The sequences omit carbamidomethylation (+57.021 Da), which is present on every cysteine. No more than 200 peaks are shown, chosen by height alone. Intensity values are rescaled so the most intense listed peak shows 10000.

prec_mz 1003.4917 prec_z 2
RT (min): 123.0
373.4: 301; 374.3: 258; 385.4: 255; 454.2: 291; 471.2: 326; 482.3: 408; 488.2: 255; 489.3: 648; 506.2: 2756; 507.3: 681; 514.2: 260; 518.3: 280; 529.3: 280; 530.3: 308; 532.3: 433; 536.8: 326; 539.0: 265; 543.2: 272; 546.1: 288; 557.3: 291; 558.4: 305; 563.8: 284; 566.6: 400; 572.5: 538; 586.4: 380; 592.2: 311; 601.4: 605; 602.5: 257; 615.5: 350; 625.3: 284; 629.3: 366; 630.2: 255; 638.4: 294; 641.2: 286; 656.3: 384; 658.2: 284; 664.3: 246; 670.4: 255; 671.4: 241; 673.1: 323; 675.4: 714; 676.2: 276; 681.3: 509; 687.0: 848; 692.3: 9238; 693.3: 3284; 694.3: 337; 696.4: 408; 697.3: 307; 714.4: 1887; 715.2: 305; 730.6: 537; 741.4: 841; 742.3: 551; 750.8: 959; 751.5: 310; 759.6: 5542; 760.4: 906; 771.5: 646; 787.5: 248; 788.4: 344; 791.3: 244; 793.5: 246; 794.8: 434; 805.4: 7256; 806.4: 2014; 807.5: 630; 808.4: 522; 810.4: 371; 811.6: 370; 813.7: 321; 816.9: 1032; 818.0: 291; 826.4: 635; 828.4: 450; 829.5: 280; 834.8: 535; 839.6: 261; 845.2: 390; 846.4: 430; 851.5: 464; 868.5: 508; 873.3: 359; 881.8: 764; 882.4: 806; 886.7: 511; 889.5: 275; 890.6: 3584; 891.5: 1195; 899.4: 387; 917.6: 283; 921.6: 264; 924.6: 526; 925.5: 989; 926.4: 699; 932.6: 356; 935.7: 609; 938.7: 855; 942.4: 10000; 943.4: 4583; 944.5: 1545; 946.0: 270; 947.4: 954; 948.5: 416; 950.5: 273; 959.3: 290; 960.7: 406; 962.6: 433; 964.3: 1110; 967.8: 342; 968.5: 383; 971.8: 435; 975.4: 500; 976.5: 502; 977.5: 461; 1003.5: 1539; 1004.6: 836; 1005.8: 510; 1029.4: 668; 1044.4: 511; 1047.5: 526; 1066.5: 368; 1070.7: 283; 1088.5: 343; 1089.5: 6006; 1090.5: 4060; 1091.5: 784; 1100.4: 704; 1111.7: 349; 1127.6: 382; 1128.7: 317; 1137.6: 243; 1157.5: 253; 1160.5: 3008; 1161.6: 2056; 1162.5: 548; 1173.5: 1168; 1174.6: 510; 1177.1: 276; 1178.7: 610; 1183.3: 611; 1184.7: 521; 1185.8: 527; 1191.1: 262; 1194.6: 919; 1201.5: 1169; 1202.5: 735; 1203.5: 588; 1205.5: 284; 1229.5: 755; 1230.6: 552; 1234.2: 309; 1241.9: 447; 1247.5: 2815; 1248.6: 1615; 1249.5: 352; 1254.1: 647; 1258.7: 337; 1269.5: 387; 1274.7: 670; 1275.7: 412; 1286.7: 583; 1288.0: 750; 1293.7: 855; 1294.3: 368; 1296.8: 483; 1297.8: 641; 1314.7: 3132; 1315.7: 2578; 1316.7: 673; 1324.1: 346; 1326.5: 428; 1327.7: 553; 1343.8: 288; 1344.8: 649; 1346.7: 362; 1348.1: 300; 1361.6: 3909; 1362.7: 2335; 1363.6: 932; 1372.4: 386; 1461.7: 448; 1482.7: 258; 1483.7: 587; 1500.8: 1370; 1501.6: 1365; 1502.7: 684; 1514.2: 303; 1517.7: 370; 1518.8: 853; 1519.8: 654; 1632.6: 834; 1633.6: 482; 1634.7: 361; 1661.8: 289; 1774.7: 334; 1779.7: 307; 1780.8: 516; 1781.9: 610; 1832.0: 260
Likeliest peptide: IIFDGVNSAFHLWCNGR
Certainty: 0.99
Modified residues: only the fixed ones
Formula: C91H132N26O24S
Explained intensity: 57%
Bond coverage: 13 of 16
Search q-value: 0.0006
From protein: Beta-galactosidase (lacZ, P00722)
Annotation:
488.2: y4-H2O
489.3: b4
506.2: y4
507.3: y4 M+1
692.3: y5
693.3: y5 M+1
741.4: b7-H2O
759.6: y13^2+ or b7
788.4: y6-NH3
805.4: y6
806.4: y6 M+1
816.9: y14^2+
828.4: b8-H2O
846.4: b8
890.6: y15^2+
925.5: y7-NH3
926.4: y7-NH3 M+1
942.4: y7
943.4: y7 M+1
947.4: y16^2+
1047.5: b10-NH3
1089.5: y8
1090.5: y8 M+1
1160.5: y9
1161.6: y9 M+1
1173.5: a11
1201.5: b11
1202.5: b11 M+1
1229.5: y10-H2O
1247.5: y10
1248.6: y10 M+1
1314.7: b12
1315.7: b12 M+1
1361.6: y11
1362.7: y11 M+1
1483.7: b13-NH3
1500.8: b13
1501.6: b13 M+1
1517.7: y13
1632.6: y14
1633.6: y14 M+1
1774.7: b15
1779.7: y15

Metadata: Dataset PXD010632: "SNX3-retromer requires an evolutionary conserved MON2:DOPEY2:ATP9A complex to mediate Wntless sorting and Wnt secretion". The analysed material came from Homo sapiens. Sample conditions: strain: RPE-1; material: cell lysate; extract: GFP nanotrap immunoprecipitation; silac channels: GFP (light), GFP-SNX3 (medium), GFP-SNX12 (heavy). Digestion protease: trypsin. The instrument was LTQ Orbitrap Velos, and the fragmentation method was CID. The fragment scans are low resolution (about ±0.5 m/z).